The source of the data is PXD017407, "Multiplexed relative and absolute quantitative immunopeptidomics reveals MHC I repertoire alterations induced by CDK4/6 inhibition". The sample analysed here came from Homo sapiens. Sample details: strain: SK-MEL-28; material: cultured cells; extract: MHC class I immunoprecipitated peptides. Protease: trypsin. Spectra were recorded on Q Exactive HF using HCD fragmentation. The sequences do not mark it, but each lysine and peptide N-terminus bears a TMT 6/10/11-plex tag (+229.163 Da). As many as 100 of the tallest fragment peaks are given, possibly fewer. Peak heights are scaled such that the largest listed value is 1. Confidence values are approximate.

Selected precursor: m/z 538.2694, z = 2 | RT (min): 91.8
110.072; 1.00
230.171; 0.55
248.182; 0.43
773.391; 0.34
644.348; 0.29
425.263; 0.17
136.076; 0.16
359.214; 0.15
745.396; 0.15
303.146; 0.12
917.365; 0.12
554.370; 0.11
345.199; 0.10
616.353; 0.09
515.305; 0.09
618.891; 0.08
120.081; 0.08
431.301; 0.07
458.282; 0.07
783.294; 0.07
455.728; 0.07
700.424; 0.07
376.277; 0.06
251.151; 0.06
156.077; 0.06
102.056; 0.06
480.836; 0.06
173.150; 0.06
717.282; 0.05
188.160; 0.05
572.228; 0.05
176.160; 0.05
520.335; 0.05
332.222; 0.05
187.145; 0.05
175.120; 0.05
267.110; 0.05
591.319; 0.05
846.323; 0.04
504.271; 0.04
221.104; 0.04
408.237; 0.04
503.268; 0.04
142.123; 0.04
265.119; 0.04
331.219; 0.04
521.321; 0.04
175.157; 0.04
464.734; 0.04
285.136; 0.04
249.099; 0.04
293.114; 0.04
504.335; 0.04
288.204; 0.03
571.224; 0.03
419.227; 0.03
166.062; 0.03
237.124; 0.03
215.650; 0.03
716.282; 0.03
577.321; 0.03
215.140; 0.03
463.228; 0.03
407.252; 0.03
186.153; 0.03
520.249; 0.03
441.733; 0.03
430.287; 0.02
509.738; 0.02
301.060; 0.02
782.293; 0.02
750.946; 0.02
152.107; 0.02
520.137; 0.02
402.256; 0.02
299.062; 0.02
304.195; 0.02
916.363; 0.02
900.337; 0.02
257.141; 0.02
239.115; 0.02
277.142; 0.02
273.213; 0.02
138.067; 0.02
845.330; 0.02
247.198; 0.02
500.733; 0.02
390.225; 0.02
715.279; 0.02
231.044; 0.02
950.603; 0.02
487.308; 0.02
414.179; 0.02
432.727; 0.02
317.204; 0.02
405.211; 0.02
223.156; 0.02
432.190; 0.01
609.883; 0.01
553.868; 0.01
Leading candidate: DLGEEHF, 95%
Theoretical neutral mass: 1074.5185 Da | Intensity explained: 46% | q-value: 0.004 | Neutral mass: 1074.524 Da
Labelled peaks: 110.072 [imm. H] | 230.171 [cleaved tag] | 773.391 [b5] | 644.348 [b4] | 745.396 [a5] | 303.146 [y2] | 345.199 [b1] | 616.353 [a4] | 515.305 [b3] | 120.081 [imm. F] | 458.282 [b2] | 455.728 [b6²⁺] | 102.056 [imm. E] | 285.136 [y2-H2O] | 430.287 [a2] | 487.308 [a3] | 414.179 [y3-H2O] | 317.204 [a1] | 432.190 [y3]